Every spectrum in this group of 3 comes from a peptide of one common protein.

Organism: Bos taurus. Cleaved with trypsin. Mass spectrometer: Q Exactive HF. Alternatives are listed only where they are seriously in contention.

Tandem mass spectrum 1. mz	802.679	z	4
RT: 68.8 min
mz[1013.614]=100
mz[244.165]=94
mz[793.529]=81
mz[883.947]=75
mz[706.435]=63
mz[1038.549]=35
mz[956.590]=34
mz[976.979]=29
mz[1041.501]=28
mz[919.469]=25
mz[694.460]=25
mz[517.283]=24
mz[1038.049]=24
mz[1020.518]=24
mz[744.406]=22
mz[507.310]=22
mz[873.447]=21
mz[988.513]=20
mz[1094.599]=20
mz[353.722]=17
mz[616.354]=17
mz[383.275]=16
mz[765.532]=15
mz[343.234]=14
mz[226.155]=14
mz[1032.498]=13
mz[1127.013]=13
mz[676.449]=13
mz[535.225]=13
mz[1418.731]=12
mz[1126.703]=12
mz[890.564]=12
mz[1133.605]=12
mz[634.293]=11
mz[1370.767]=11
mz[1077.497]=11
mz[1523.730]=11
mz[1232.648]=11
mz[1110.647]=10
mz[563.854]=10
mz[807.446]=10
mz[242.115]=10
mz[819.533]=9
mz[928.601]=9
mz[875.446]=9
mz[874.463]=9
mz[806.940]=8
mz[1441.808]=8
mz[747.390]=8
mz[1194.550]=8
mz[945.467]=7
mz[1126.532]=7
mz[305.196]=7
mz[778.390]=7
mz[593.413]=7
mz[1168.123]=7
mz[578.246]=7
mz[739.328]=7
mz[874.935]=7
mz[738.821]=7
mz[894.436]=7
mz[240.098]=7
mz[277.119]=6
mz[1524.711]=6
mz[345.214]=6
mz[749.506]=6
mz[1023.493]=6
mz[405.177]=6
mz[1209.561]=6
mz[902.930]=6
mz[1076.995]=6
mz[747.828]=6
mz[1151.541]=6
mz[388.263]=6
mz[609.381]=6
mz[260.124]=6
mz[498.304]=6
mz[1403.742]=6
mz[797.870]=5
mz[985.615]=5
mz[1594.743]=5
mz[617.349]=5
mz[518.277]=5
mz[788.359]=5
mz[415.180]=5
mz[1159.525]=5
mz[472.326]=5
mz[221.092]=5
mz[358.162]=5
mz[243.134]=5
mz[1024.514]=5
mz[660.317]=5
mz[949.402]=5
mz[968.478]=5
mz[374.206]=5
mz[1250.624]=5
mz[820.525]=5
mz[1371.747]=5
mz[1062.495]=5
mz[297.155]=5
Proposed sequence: IIRPLTVYGLEDAPGGHGEVLFEQVC[Propionamide]VPK, 99%
Ions assigned: 221.092 [int(YG)]; 226.155 [y2-H2O]; 243.134 [int(LE)]; 244.165 [y2]; 277.119 [int(FE)]; 343.234 [y3]; 358.162 [int(LED)]; 383.275 [b3]; 388.263 [b7-H2O++]; 405.177 [int(FEQ)]; 415.180 [int(GLED)]; 498.304 [b9-H2O++]; 507.310 [b9++]; 517.283 [y4]; 535.225 [int(PGGHGE)]; 563.854 [b10++]; 593.413 [b5]; 616.354 [y5]; 676.449 [b6-H2O]; 694.460 [b6]; 744.406 [y6]; 765.532 [a7]; 793.529 [b7]; 873.447 [y7]; 874.935 [y16-H2O++]; 883.947 [y16++]; 919.469 [y17++]; 928.601 [a8]; 956.590 [b8]; 976.979 [y18++]; 985.615 [a9]; 988.513 [b19++]; 1013.614 [b9]; 1020.518 [y8]; 1032.498 [y19-H2O++]; 1038.049 [b20++]; 1038.549 [b20++ M+1]; 1041.501 [y19++]; 1094.599 [b21++]; 1126.703 [b10]; 1133.605 [y9]; 1168.123 [b22++]; 1370.767 [b12]; 1418.731 [y12]; 1441.808 [b13]

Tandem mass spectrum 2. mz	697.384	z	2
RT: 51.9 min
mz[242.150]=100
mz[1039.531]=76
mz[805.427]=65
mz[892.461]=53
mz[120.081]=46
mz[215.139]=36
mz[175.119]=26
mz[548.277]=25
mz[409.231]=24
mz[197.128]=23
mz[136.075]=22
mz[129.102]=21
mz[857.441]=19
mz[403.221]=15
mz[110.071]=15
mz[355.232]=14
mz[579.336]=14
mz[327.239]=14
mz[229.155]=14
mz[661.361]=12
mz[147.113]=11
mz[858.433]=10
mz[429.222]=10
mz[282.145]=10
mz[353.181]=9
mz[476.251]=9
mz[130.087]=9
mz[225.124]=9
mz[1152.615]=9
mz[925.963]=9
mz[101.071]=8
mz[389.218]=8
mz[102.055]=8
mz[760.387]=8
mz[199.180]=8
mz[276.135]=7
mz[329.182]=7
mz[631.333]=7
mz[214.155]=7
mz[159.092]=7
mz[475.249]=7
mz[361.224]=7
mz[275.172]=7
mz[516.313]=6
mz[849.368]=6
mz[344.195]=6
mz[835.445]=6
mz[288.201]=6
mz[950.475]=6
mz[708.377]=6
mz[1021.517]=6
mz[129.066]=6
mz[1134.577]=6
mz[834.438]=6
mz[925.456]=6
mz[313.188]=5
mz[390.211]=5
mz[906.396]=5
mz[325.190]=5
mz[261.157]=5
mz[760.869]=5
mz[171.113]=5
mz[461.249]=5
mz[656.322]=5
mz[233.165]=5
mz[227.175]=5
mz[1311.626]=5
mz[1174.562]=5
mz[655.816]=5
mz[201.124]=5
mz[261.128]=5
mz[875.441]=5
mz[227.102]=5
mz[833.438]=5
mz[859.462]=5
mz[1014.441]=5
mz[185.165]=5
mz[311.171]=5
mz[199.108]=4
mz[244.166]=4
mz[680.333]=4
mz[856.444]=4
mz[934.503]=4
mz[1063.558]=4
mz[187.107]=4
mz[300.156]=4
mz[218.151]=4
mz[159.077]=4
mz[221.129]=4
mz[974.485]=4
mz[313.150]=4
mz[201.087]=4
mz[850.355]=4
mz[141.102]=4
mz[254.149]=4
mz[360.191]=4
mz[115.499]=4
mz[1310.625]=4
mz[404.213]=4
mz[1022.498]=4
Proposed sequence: GALIFSPEGLPHR, 99%
Ions assigned: 101.071 [a2]; 102.055 [immonium E]; 110.071 [immonium H]; 120.081 [immonium F]; 129.066 [b2]; 171.113 [int(GL)]; 175.119 [y1]; 199.108 [int(PE-CO)]; 199.180 [int(LI-CO)]; 214.155 [a3]; 227.102 [int(PE)]; 227.175 [int(LI)]; 242.150 [b3]; 282.145 [int(EGL-H2O)]; 300.156 [int(EGL)]; 327.239 [a4]; 355.232 [b4]; 403.221 [y7++]; 409.231 [y3]; 579.336 [y5]; 708.377 [y6]; 805.427 [y7]; 875.441 [y8-NH3]; 892.461 [y8]; 1021.517 [y9-H2O]; 1022.498 [y9-NH3]; 1039.531 [y9]; 1152.615 [y10]

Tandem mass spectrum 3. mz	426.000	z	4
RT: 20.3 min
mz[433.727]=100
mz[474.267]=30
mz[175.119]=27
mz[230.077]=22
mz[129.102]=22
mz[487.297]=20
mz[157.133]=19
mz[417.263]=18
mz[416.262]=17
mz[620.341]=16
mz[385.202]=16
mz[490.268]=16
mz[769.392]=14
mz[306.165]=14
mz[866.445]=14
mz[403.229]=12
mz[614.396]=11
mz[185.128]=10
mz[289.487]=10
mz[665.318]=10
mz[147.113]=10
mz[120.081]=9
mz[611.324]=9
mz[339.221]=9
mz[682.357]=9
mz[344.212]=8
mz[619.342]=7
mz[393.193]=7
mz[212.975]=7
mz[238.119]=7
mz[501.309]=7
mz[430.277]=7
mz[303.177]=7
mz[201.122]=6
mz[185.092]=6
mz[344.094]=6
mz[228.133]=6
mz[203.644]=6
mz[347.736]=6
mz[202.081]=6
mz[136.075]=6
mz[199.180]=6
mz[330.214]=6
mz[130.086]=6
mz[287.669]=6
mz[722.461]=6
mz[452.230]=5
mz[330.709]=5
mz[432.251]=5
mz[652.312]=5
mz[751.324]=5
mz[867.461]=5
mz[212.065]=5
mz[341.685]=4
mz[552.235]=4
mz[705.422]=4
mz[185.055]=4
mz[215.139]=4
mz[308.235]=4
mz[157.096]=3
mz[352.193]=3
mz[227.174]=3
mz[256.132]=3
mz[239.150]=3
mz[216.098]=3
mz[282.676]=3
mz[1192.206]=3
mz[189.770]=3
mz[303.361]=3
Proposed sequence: KKPPGTLLPSAHAVER, 99%
Ions assigned: 129.102 [b2++]; 157.096 [int(PS-CO)]; 175.119 [y1]; 185.092 [int(PS)]; 199.180 [int(LL-CO)]; 215.139 [int(TL)]; 227.174 [int(LL)]; 289.487 [y8+++]; 306.165 [y5++]; 341.685 [y6++]; 385.202 [y7++]; 403.229 [y3]; 433.727 [y8++]; 474.267 [y4]; 490.268 [y9++]; 501.309 [b10-H2O++]; 611.324 [y5]; 682.357 [y6]; 705.422 [b7-NH3]; 722.461 [b7]; 769.392 [y7]; 866.445 [y8]

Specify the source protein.
Acyl-CoA dehydrogenase family member 10 (LOC511425, A0AAA9TJ26).

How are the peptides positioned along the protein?
KKPPGTLLPSAHAVER (379-394), GALIFSPEGLPHR (712-724), IIRPLTVYGLEDAPGGHGEVLFEQVCVPK (930-958).

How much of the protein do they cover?
That is 58 of 1121 residues, so 5%.